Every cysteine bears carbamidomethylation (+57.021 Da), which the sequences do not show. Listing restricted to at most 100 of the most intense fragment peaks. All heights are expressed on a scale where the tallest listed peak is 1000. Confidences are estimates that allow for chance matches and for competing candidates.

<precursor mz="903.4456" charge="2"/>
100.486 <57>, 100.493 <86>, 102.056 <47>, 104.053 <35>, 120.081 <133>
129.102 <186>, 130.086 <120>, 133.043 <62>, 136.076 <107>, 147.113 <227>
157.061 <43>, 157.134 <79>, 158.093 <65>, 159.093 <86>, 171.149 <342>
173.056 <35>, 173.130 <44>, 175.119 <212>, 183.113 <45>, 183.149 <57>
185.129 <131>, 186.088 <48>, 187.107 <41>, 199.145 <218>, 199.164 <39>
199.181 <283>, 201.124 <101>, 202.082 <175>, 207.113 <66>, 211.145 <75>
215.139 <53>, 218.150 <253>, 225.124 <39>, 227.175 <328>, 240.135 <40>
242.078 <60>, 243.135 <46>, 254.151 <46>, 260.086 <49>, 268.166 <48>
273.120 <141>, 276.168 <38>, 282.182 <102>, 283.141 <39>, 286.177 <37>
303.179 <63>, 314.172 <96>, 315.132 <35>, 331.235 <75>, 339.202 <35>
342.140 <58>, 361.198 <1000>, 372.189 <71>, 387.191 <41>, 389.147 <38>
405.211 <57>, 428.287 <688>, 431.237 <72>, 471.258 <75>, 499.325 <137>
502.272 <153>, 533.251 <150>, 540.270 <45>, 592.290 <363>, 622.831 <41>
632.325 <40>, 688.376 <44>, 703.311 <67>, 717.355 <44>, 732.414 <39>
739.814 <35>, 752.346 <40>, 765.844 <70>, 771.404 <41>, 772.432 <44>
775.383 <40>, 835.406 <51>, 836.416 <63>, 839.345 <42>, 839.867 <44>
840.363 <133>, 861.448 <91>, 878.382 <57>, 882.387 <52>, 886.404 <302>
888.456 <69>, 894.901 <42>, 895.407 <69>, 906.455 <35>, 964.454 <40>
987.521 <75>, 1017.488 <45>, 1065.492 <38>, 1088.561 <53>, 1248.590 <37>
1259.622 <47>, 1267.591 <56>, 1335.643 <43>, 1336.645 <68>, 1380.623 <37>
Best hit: VVSNASCTTNCLAPLAK 0.80; or VVSNASCTTNCLAPIAK 0.20
I/L variants: identical fragment masses.
Measured neutral mass: 1804.877 Da
Fragment annotation for the first candidate: y4 at 428.287; a2 at 171.149; y2 at 218.150; y1 at 147.113; b2 at 199.145; y1-H2O at 129.102; SNA internal at 273.120; y5 at 499.325; y1-NH3 at 130.086; LAP internal at 282.182; y2-NH3 at 201.124; y3 at 331.235; b5 at 471.258; y9 at 987.521; VSNA internal at 372.189; y12 iso1 at 1336.645; imm C(cam) at 133.043; b3-H2O at 268.166; y7 at 772.432; y12 at 1335.643; y14-NH3++ at 752.346; b3 at 286.177

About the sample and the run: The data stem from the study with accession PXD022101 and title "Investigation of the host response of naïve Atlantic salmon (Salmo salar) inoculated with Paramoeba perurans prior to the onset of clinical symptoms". Source organism: Salmo salar. Enzyme: trypsin. Fragmentation by HCD; spectra measured on Q Exactive.